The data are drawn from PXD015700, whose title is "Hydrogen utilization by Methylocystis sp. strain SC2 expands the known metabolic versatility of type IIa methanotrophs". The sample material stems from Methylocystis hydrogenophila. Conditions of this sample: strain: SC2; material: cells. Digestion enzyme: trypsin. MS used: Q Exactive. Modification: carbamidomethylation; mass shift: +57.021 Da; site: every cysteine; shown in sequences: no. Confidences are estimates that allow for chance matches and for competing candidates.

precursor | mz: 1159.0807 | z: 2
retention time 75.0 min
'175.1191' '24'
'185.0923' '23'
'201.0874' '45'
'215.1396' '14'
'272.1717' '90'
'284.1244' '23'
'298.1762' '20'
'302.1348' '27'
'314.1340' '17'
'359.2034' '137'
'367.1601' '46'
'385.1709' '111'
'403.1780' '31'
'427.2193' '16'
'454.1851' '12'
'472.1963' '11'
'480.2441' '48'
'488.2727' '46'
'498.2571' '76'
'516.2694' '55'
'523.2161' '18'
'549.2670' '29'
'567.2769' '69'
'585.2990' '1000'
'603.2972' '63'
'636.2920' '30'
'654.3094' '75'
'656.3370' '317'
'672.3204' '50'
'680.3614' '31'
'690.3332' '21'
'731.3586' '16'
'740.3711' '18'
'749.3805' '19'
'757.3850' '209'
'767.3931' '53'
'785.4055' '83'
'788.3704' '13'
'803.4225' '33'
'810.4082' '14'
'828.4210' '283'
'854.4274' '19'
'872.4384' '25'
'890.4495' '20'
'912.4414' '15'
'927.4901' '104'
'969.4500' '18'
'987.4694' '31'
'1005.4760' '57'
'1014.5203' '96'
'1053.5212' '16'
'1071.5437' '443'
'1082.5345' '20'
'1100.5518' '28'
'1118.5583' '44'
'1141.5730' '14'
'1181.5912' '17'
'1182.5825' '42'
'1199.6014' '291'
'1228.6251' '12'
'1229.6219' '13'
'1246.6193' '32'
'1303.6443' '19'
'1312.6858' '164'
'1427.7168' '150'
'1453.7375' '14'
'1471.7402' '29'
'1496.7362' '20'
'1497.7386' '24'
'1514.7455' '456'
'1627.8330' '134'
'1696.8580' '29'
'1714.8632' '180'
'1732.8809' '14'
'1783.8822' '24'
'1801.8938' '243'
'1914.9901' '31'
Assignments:
- 175.1191: y1
- 185.0923: SP internal
- 215.1396: TL internal
- 272.1717: y2
- 284.1244: b3-H2O
- 302.1348: b3
- 314.1340: PES internal
- 359.2034: y3
- 385.1709: b4-H2O
- 403.1780: b4
- 488.2727: a5
- 498.2571: b5-H2O
- 516.2694: b5
- 585.2990: y5
- 603.2972: b6
- 656.3370: y6
- 672.3204: b7-H2O
- 690.3332: b7
- 757.3850: y7
- 785.4055: b8-H2O
- 803.4225: b8
- 810.4082: y8-H2O
- 828.4210: y8
- 872.4384: b9-H2O
- 890.4495: b9
- 927.4901: y9
- 987.4694: b10-H2O
- 1005.4760: b10
- 1014.5203: y10
- 1071.5437: y11
- 1100.5518: b11-H2O
- 1118.5583: b11
- 1181.5912: y12-H2O
- 1182.5825: y12-NH3
- 1199.6014: y12
- 1246.6193: b12
- 1303.6443: b13
- 1312.6858: y13
- 1427.7168: y14
- 1471.7402: b15-H2O
- 1496.7362: y15-H2O
- 1497.7386: y15-H2O isotope
- 1514.7455: y15
- 1627.8330: y16
- 1696.8580: y17-H2O
- 1714.8632: y17
- 1783.8822: y18-H2O
- 1801.8938: y18
- 1914.9901: y19
Peptide call: AE(+14.02)STLSSLSDLQGSVATAPESPR
Reliability: 0.60
Close rivals: other - 0.40
Observed mass: 2316.147 Da